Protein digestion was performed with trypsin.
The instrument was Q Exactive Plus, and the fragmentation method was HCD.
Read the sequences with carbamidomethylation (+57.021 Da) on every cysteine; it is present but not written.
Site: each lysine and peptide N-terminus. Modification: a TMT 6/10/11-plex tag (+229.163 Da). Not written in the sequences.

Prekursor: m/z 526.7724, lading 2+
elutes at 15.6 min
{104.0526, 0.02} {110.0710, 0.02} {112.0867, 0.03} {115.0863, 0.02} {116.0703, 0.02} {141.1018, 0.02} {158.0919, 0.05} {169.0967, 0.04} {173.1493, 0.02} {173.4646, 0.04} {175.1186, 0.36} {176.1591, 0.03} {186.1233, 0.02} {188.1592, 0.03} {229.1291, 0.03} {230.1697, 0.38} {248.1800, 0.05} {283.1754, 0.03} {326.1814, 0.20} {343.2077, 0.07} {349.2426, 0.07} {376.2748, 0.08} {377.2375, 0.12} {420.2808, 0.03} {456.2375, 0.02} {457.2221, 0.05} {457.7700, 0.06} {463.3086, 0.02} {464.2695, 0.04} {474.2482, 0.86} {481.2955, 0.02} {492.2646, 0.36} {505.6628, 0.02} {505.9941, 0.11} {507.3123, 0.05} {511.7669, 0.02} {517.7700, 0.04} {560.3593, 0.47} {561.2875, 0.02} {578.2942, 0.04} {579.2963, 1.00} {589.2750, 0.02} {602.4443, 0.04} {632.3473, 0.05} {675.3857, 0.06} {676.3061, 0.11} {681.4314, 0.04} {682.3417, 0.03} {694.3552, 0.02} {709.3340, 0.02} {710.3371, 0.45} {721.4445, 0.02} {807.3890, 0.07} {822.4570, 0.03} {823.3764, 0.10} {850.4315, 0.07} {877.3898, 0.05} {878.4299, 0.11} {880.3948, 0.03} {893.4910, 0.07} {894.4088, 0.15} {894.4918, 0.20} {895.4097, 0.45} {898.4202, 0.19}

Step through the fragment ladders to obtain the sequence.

The precursor has m/z 526.7724 and charge 2+, which gives a neutral mass of 1051.530 Da.

The y-ion series, read from the C-terminus, with a start of 19.018 (water plus a proton):
y1 175.1186: +156.1008 = R
y3 343.2077: +168.0891 = a mass that would fit A + P
y4 474.2482: +131.0405 = M
y5 589.2750: +115.0268 = D
y6 676.3061: +87.0311 = S
Last y -> MH+ (whole peptide): 376.23 = F with the terminal +229.16

From a start of one proton (1.007), the b ions read from the N-terminal end:
b1 377.2375: +376.2302 = F with the terminal +229.16
b2 464.2695: +87.0320 = S
b3 579.2963: +115.0268 = D
b4 710.3371: +131.0408 = M
b5 807.3890: +97.0519 = P
b6 878.4299: +71.0409 = A
The gap from the last b ion to the whole peptide (MH+, less water) is 156.10, which corresponds to R

Calculated mass 1051.532 Da; matched peptide FSDMPAR.

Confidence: secure, 99%
Ion assignments:
579.30,b3
474.25,y4
710.34,b4
230.17,tag ion
175.12,y1
326.18,y3-NH3
377.24,b1
878.43,b6
676.31,y6
807.39,b5
343.21,y3
850.43,a6
349.24,a1
457.22,y4-NH3
158.09,y1-NH3
517.77,precursor-H2O^2
169.10,PA internal
464.27,b2
682.34,a4
112.09,immonium R-NH3
229.13,y2-NH3
104.05,immonium M
561.29,b3-H2O
141.10,PA-CO internal
589.28,y5
456.24,y4-H2O